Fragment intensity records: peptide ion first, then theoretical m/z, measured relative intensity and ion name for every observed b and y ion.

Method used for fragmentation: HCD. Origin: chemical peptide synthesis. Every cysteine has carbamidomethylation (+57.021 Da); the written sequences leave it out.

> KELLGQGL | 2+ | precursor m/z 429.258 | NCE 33
132.1019 999 y1
189.1234 989 y2
242.6601 20 b4^2
258.1448 300 b2
271.1708 70 b5^2
317.1819 40 y3
335.2001 30 b6^2
363.7109 30 b7^2
371.2289 549 b3
374.2034 50 y4
484.3130 430 b4
487.2875 30 y5
541.3344 330 b5
669.3930 140 b6
726.4145 140 b7

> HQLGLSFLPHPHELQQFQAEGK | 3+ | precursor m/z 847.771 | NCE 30
147.1128 100 y1
204.1343 400 y2
266.1248 999 b2
333.1768 200 y3
379.2088 233 b3
404.2140 300 y4
436.2303 67 b4
532.2725 67 y5
679.3409 200 y6
706.3519 300 y12^2
747.3860 67 b13^2
783.4148 67 b7
807.3995 67 y7
823.4077 266 y14^2
879.9497 67 y15^2
896.4988 300 b8
953.4839 67 y16^2
1048.5422 100 y9
1130.6106 233 b10
1138.5947 300 y20^2
1177.5848 100 y10
1314.6437 67 y11
1411.6964 266 y12

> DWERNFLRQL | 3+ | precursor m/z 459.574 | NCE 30
132.1019 20 y1
302.1135 80 b2
416.2616 160 y3
431.1561 20 b3
473.7827 110 y7^2
529.3456 120 y4
538.3040 999 y8^2
559.2805 30 b8^2
623.3098 40 b9^2
631.3436 80 y9^2
676.4141 30 y5
701.3002 60 b5
790.4570 30 y6
848.3686 30 b6

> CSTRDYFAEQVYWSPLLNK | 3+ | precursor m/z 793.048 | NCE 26
147.1128 20 y1
261.1557 170 y2
374.2398 100 y3
392.1581 20 b6^2
429.2476 20 y7^2
465.6924 90 b7^2
501.2109 120 b8^2
510.7793 100 y8^2
565.7322 400 b9^2
584.3766 410 y5
620.2457 10 b5
624.3428 20 y10^2
629.7615 999 b10^2
671.4086 569 y6
679.2957 490 b11^2
760.8274 60 b12^2
783.3090 100 b6
853.8670 80 b13^2
857.4880 779 y7
897.3831 20 b14^2
930.3774 230 b7
1001.4146 250 b8
1020.5513 989 y8
1119.6198 260 y9
1130.4572 260 b9
1247.6783 60 y10
1258.5157 180 b10
1357.5841 180 b11
1520.6475 60 b12

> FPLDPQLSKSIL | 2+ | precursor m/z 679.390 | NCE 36
132.1019 150 y1
245.1284 739 b2
245.1860 170 y2
358.2125 130 b3
443.2738 190 y8^2
460.3130 200 y4
473.2395 999 b4
547.3450 240 y5
557.3006 100 b10^2
605.8557 60 y11^2
660.4291 150 y6
698.3508 200 b6
788.4876 30 y7
811.4349 180 b7
885.5404 679 y8
898.4669 170 b8
1000.5673 130 y9
1026.5619 90 b9
1113.5939 120 b10

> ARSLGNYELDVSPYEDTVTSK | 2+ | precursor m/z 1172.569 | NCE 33
147.1128 150 y1
228.1455 40 b2
234.1448 320 y2
315.1775 40 b3
335.1925 609 y3
428.2616 30 b4
434.2609 170 y4
485.2831 30 b5
535.3086 230 y5
560.2751 40 b10^2
599.3260 100 b6
609.8093 20 b11^2
650.3356 130 y6
653.3253 50 b12^2
701.8517 40 b13^2
762.3893 80 b7
779.3781 100 y7
783.3834 20 b14^2
847.9047 20 b15^2
891.4319 260 b8
942.4415 20 y8
955.9420 40 b17^2
1004.5160 190 b9
1039.4943 220 y9
1119.5430 999 b10
1126.5262 170 y10
1218.6113 420 b11
1225.5947 120 y11
1305.6433 759 b12
1340.6216 50 y12
1453.7057 30 y13
1565.7594 90 b14
1694.8020 100 b15
1809.8290 200 b16
1910.8767 40 b17

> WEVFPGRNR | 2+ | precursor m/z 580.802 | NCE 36
175.1190 200 y1
289.1619 50 y2
300.1722 280 y5^2
316.1292 999 b2
373.7065 200 y6^2
415.1976 250 b3
423.2407 400 y7^2
487.7620 140 y8^2
502.2845 40 y4
599.3372 470 y5
746.4056 170 y6
845.4741 160 y7
872.4413 30 b7
974.5167 80 y8
986.4843 40 b8

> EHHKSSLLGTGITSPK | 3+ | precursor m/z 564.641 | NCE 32
147.1128 247 y1
244.1656 348 y2
267.1088 258 b2
331.1976 123 y3
352.2029 45 y7^2
404.1677 90 b3
410.2090 101 b7^2
432.2453 213 y4
466.7511 101 b8^2
495.2618 22 b9^2
545.3293 79 y5
574.2964 22 b11^2
602.3508 314 y6
619.2947 34 b5
630.8384 22 b12^2
644.8772 67 y13^2
703.3985 213 y7
706.3267 45 b6
713.4066 146 y14^2
760.4199 999 y8
773.4046 45 b15^2
819.4108 67 b7
873.5040 258 y9
932.4948 34 b8
1160.6521 56 y12
1545.8020 22 b15

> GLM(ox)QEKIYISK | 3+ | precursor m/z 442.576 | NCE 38
147.1128 380 y1
171.1128 220 b2
234.1448 999 y2
318.1482 50 b3
347.2289 240 y3
376.2393 10 y6^2
510.2922 330 y4
575.2494 30 b5
578.3076 30 y9^2
623.3763 140 y5
751.4713 70 y6
816.4284 20 b7
880.5139 70 y7

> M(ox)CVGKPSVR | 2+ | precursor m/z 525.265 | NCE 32
175.1190 200 y1
308.0733 460 b2
361.2194 40 y3
371.7321 60 y7^2
407.1418 320 b3
451.7475 110 y8^2
458.2722 879 y4
464.1632 60 b4
586.3671 100 y5
592.2582 30 b5
643.3886 999 y6
742.4570 599 y7
902.4877 110 y8

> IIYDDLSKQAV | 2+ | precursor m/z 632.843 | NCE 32
118.0863 300 y1
189.1234 210 y2
227.1754 949 b2
317.1819 90 y3
445.2769 310 y4
532.3090 390 y5
620.2926 170 b5
645.3930 160 y6
760.4199 200 y7
875.4469 330 y8
1038.5103 999 y9
1076.5623 120 b9
1147.5994 90 b10
1151.5942 70 y10